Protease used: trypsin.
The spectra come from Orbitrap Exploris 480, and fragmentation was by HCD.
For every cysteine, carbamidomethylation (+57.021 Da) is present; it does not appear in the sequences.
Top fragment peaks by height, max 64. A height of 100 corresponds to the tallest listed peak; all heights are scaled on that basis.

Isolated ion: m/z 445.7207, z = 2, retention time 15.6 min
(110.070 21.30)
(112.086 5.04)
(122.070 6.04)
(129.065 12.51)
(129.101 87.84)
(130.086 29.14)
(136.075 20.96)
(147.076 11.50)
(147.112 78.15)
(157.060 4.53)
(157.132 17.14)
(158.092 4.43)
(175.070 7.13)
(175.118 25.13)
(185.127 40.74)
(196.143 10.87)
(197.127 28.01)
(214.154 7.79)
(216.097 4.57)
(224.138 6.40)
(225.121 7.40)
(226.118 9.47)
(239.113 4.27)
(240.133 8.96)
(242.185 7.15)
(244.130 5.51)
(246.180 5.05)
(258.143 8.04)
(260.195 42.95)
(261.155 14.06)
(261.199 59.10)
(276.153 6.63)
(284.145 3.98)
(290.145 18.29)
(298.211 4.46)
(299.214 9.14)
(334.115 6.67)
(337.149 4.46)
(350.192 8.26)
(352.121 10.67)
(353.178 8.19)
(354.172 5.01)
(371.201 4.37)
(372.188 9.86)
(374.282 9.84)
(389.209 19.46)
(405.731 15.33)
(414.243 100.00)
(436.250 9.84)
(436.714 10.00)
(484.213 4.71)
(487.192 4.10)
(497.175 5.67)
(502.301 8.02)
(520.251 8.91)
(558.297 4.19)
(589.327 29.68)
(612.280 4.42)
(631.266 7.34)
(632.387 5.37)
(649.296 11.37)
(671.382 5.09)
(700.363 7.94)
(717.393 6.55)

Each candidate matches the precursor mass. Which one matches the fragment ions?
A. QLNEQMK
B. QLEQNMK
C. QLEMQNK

Which one? C, QLEMQNK.

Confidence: near certain
Peak annotations:
* 129.101 = y1-H2O
* 130.086 = y1-NH3
* 147.112 = y1
* 214.154 = a2
* 224.138 = b2-H2O
* 225.121 = b2-NH3
* 244.130 = y2-NH3
* 261.155 = y2
* 353.178 = b3-H2O
* 354.172 = b3-NH3
* 371.201 = y3-H2O
* 372.188 = y3-NH3
* 389.209 = y3
* 436.714 = precursor-H2O^2+
* 484.213 = b4-H2O
* 520.251 = y4
* 612.280 = b5-H2O
* 649.296 = y5